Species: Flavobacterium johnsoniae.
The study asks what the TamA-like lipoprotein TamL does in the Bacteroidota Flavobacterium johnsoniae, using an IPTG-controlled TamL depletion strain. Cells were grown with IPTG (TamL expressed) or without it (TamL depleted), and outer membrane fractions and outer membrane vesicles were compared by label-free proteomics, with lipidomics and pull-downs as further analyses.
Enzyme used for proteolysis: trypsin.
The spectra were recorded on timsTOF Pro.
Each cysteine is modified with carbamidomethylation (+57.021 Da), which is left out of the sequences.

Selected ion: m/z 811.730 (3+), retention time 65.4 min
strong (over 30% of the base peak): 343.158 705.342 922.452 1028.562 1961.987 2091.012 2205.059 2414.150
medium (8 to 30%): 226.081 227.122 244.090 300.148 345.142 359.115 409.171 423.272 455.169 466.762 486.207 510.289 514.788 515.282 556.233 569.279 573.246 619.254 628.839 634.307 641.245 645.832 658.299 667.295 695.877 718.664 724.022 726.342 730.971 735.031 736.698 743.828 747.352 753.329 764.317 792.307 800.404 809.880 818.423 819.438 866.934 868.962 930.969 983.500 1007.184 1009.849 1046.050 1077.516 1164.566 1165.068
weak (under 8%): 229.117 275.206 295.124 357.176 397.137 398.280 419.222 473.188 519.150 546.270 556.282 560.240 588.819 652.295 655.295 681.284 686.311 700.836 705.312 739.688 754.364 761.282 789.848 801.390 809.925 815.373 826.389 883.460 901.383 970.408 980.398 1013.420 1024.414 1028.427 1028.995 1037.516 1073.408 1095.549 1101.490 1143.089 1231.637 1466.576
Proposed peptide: DINETQNTEVNFPIIADEDKK, very strong, 99%
Modified residues: none | Calculated mass: 2432.1707 Da | Explained intensity: 47% | Observed mass: 2432.168 Da | Order not shown by the fragments: D1-I2, T8-F12, P13-I14, D17-D19
Marked peaks:
- NE-H2O internal, 226.081
- b_2, 229.117
- NE internal, 244.090
- y_2, 275.206
- b_3, 343.158
- NET internal, 345.142
- INE internal, 357.176
- b_4-NH3, 455.169
- PIIAD internal, 510.289
- y_9^2, 514.788
- b_5-NH3, 556.233
- b_5, 573.246
- y_5, 634.307
- y_6, 705.342
- y_7-H2O, 800.404
- y_7-NH3, 801.390
- y_14^2, 809.925
- y_7, 818.423
- y_15^2, 866.934
- y_16-NH3^2, 922.452
- y_16^2, 930.969
- b_9-NH3, 1028.427
- y_9, 1028.562
- y_18-NH3^2, 1037.516
- y_17, 1961.987
- y_18, 2091.012
- y_19, 2205.059